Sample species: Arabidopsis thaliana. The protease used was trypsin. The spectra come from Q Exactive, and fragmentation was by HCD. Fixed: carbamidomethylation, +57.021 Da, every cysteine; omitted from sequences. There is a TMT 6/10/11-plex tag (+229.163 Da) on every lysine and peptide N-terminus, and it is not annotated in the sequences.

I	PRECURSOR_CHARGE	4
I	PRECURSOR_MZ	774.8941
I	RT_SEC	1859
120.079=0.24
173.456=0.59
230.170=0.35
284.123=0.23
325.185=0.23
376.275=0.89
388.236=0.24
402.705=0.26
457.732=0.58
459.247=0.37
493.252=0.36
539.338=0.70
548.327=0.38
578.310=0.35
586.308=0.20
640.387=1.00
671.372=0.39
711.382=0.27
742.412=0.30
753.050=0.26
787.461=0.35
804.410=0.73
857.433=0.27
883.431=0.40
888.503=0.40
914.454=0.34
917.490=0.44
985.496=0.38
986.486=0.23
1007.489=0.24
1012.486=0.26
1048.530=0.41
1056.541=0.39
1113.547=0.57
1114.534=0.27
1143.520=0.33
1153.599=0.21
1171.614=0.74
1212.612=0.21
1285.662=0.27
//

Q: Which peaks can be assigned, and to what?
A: {"y1 +K": 376.275, "y2 +Y": 539.338, "y3 +T": 640.387, "y4 +F": 787.461, "y5 +T": 888.503, "y8 +PGE": 1171.614, "y8^2+": 586.308, "y9 +N": 1285.662, "b2 +GT": 388.236, "b4 +PW": 671.372, "b5 +A": 742.412, "b6 +D": 857.433, "b7 +G": 914.454, "b8 +A": 985.496, "b9 +A": 1056.541, "b10 +G": 1113.547, "b11 +V": 1212.612, "y8-H2O": 1153.599, "y13-H2O^2+": 883.431, "y16-NH3^2+": 1012.486, "int PGE": 284.123, "int PIN": 325.185, "imm(F)": 120.079, "cleaved tag": 230.170}

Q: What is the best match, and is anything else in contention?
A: GTPWADGAAGVTQCPINPGETFTYK [high]

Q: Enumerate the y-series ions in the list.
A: y1, y2, y3, y4, y5, y8 and y9.

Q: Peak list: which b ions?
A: b2, b4, b5, b6, b7, b8, b9, b10 and b11.

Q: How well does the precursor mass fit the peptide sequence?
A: m/z (calc) = 774.8930; error = +1.4 ppm.

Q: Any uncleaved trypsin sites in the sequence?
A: None.